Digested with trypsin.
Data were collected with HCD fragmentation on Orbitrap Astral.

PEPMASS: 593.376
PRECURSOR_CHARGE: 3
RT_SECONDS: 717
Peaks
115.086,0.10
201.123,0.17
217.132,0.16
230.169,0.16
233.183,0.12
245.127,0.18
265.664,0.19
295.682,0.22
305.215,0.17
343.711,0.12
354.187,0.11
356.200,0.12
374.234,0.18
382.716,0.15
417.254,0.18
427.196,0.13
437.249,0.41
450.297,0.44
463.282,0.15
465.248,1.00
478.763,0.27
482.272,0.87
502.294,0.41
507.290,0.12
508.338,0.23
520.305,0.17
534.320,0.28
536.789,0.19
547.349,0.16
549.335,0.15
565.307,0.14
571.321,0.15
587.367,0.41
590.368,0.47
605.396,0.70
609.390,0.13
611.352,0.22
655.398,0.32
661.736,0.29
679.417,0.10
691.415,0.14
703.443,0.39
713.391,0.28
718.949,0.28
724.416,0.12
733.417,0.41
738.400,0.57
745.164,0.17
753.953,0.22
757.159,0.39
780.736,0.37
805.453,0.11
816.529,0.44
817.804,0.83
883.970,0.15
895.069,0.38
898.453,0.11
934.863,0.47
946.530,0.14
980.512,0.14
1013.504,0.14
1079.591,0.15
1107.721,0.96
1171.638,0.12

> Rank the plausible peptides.
- [+304.2071]-QR[+0.9840]IIPFLPGK[+304.2071] [fairly confident]

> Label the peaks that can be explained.
605.396 = y3; 590.368 = b2; 816.529 = b4; 587.367 = b7++; 703.443 = b3; 655.398 = b9-H2O++; 508.338 = y2; 295.682 = b2++; 305.215 = whole tag; 343.711 = b3-NH3++

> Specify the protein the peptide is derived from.
SH3 and PX domain-containing protein 2B (SH3PXD2B, A1X283), residues 70 to 79 (shared; other genes: 1).

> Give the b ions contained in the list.
b2, b3, b4 and b7.